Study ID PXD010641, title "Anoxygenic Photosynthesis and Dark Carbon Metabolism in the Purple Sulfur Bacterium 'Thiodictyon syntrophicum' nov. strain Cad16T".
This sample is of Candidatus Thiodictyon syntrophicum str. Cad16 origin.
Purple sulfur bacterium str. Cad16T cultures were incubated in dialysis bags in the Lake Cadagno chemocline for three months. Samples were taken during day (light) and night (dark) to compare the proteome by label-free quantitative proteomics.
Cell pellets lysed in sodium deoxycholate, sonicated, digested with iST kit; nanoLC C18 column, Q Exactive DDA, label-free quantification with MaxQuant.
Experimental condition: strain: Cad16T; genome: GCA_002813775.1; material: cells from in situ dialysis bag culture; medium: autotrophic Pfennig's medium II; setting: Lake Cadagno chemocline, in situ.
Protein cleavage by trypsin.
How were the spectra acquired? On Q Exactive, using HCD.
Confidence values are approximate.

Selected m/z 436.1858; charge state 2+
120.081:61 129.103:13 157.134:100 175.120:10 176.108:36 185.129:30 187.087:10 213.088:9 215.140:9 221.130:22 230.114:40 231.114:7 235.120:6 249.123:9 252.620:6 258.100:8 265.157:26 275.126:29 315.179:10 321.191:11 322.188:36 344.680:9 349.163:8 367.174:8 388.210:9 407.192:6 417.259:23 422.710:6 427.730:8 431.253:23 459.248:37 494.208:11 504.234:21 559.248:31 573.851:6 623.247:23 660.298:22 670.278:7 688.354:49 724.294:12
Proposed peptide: FTEDM[Oxidation]GR
Match confidence: near certain
Alternative assignments: none in contention
Mods: oxidation on M5
Mass error: +3.3 ppm
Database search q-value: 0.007
Observed mass: 870.357 Da
Residues the ladder does not order: D4-G6
Assignments: 120.08 -> imm(F) | 175.12 -> y1 | 221.13 -> a2 | 231.11 -> b2-H2O | 249.12 -> b2 | 315.18 -> y3-CH4SO | 494.21 -> y4 | 559.25 -> y5-CH4SO | 623.25 -> y5 | 660.30 -> y6-CH4SO | 724.29 -> y6